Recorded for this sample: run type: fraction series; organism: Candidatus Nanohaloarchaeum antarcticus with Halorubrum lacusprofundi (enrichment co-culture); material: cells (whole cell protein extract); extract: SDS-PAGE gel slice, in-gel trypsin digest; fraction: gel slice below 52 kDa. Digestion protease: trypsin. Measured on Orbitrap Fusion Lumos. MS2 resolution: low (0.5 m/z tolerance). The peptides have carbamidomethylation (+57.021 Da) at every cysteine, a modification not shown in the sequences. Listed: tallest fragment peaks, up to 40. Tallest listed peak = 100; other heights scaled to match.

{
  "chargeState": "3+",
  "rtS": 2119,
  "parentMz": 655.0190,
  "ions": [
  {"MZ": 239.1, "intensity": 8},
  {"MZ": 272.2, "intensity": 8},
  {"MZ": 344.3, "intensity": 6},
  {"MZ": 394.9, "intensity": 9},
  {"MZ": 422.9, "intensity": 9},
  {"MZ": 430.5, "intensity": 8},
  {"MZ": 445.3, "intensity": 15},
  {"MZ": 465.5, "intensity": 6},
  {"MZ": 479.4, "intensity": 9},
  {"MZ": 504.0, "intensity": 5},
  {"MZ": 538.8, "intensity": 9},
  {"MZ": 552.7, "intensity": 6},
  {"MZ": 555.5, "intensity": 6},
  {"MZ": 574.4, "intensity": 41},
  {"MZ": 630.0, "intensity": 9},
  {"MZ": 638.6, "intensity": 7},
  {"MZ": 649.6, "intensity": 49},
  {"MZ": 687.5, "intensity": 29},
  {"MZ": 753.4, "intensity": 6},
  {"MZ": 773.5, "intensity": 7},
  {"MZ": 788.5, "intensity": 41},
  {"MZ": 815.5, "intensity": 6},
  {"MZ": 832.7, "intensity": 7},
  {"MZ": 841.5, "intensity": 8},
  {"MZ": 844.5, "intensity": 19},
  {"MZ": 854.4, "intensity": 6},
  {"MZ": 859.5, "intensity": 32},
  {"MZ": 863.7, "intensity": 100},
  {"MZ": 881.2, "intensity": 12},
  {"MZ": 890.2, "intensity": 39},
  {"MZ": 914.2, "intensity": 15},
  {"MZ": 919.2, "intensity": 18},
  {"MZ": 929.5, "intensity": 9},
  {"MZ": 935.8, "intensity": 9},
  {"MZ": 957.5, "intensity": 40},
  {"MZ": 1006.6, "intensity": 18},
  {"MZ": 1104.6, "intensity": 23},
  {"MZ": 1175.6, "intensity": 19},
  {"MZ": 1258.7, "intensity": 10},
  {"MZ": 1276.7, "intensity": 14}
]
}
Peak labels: 574.4 y5, 788.5 y7, 957.5 b8, 890.2 y15^2+, 859.5 y8, 687.5 y6, 1104.6 b9, 1175.6 b10, 844.5 b7, 1006.6 y9, 445.3 y4, 1276.7 b11, 1258.7 b11-H2O, 929.5 a8, 479.4 b8^2+, 394.9 y7^2+, 630.0 b11-H2O^2+, 422.9 b7^2+, 272.2 a3, 841.5 y8-H2O, 430.5 y8^2+, 832.7 y14^2+, 555.5 y14^3+, 552.7 b9^2+, 344.3 y6^2+, 504.0 y9^2+
Call: ALDDRICLFATLEAAKR
Estimated confidence: 99%
Modified residues: only the fixed ones | Theoretical neutral mass: 1962.0357 Da | Error: -0.3 ppm | Backbone bonds with an ion: 9 of 16 | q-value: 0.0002 | Precursor neutral mass: 1962.035 Da | Order not fixed by the main ion series: A1-L2, D4-C7, A14-R17